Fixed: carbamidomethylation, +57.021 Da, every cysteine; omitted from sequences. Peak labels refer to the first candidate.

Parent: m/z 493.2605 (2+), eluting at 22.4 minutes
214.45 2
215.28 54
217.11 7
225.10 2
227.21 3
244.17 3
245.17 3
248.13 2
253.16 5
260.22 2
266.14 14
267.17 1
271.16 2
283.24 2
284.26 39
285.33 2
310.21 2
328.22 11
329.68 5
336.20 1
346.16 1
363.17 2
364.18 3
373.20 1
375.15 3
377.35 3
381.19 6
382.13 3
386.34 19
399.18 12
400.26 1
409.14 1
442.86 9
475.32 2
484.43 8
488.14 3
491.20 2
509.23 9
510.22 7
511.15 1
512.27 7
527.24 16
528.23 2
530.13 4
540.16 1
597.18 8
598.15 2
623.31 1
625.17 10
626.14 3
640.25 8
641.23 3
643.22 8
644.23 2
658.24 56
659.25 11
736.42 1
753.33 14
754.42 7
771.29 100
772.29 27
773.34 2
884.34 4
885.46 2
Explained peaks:
284.26: y(2)
399.18: y(3)
527.24: y(4)
658.24: y(5)
329.68: y(5) 2+
771.29: y(6)
386.34: y(6) 2+
442.86: y(7) 2+
215.28: b(2)
328.22: b(3)
266.14: y(2)-H2O
381.19: y(3)-H2O
509.23: y(4)-H2O
640.25: y(5)-H2O
753.33: y(6)-H2O
484.43: precursor-H2O 2+
400.26: y(3) M+1
528.23: y(4) M+1
659.25: y(5) M+1
772.29: y(6) M+1
Putative peptide: TLLMQDHK (almost certain, 99%)
PTMs: none; Calculated mass: 984.5063 Da; Precursor mass error: +0.2 ppm; Share of listed intensity explained: 76%; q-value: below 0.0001; Source protein: Uncharacterized protein YfmG (yfmG, O34722); Location: 2-9; Observed mass: 984.506 Da; Residues whose order the peaks leave open: H7-K8

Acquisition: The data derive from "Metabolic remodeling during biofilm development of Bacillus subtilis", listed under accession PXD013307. The analysed material came from Bacillus subtilis subsp. subtilis NCIB 3610 = ATCC 6051 = DSM 10. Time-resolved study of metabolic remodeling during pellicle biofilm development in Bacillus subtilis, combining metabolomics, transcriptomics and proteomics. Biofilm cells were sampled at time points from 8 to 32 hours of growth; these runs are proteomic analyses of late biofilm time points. Recorded for this sample: strain: NCIB 3610; material: pellicle biofilm cells; time: 32 h. enzyme=trypsin. The spectra were recorded with HCD fragmentation. Fragment m/z values are accurate only to about 0.5.